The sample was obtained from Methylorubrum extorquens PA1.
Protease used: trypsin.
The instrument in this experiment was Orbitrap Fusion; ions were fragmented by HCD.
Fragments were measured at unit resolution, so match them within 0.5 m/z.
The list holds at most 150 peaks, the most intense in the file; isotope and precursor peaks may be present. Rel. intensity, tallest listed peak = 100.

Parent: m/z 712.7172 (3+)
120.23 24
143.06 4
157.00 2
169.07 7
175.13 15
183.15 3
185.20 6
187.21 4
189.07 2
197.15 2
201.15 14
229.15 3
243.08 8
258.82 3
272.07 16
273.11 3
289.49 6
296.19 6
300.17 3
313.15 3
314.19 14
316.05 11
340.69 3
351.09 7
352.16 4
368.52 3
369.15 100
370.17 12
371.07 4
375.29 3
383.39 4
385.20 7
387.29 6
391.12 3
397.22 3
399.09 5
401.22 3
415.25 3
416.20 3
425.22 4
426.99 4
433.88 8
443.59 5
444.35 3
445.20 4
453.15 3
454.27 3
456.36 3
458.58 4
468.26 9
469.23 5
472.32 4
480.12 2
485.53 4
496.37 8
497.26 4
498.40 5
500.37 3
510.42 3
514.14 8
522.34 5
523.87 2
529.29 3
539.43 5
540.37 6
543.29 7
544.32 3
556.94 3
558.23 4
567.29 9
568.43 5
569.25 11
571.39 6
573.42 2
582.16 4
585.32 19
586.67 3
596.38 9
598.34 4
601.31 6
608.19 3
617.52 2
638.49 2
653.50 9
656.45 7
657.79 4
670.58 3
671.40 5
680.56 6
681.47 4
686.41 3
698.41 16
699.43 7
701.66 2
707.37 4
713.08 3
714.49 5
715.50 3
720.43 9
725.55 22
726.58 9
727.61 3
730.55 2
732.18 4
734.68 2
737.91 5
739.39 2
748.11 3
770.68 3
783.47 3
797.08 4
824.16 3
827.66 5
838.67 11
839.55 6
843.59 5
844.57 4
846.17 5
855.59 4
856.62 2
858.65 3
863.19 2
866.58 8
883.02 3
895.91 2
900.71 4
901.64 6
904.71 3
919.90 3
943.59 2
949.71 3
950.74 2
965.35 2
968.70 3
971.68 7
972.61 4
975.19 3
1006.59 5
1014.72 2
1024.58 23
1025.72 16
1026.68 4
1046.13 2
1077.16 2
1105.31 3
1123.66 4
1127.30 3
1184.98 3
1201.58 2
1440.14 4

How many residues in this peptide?
It has 20 residues.

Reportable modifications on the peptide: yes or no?
No modifications to list.

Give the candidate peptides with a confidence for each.
EALEAALPAFVGEIEQVPPR (confidence 99%)

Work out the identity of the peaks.
120.23 = F immonium, 175.13 = y1, 183.15 = b2-H2O, 201.15 = b2, 272.07 = y2, 296.19 = b3-H2O, 314.19 = b3, 369.15 = y3, 370.17 = y3 isotope, 468.26 = y4, 567.29 = b6-H2O, 585.32 = b6, 596.38 = y5, 698.41 = b7, 699.43 = b7 isotope, 725.55 = y6, 726.58 = y6 isotope, 838.67 = y16-H2O++ or y7, 866.58 = b9, 1006.59 = y9-H2O, 1024.58 = y9, 1025.72 = y9 isotope, 1123.66 = y10

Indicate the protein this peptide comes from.
tRNA pseudouridine synthase B (truB, A0A2N9AQS3), residues 160 to 179.

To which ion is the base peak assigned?
The ion at m/z 369.15 is y3, corresponding to the last 3 residues (PPR), charge 1+.

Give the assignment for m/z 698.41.
Ion b7 is the peak at m/z 698.41: the first 7 residues (EALEAAL), charge 1+.